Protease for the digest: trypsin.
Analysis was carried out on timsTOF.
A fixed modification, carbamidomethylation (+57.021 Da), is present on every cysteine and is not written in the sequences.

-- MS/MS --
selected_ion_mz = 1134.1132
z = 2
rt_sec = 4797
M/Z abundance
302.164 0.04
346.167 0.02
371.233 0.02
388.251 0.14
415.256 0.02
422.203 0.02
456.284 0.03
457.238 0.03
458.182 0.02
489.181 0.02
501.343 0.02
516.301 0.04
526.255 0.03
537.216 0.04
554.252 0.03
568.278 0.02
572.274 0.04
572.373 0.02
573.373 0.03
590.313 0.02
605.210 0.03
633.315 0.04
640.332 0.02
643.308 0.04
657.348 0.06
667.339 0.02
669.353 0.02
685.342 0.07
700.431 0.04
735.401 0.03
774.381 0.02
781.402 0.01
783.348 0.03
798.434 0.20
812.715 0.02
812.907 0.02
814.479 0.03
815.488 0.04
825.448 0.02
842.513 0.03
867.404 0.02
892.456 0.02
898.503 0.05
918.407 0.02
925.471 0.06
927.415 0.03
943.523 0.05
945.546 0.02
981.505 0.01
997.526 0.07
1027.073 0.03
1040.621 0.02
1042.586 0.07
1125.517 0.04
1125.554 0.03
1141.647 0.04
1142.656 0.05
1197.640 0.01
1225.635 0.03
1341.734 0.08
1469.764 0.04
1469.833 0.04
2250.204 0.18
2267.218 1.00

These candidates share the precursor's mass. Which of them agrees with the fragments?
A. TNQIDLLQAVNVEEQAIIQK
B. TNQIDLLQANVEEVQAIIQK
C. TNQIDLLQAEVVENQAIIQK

The answer is TNQIDLLQAEVVENQAIIQK, option C.

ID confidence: firm
Interpreted peaks:
* 371.233 = y3-NH3
* 388.251 = y3
* 457.238 = b4
* 501.343 = y4
* 554.252 = b5-H2O
* 572.274 = b5
* 572.373 = y5
* 667.339 = b6-H2O
* 685.342 = b6
* 700.431 = y6
* 735.401 = y13²⁺
* 781.402 = b7-NH3
* 798.434 = b7
* 814.479 = y7
* 943.523 = y8
* 997.526 = b9
* 1042.586 = y9
* 1141.647 = y10
* 1197.640 = a11
* 1225.635 = b11
* 1341.734 = y12
* 2267.218 = p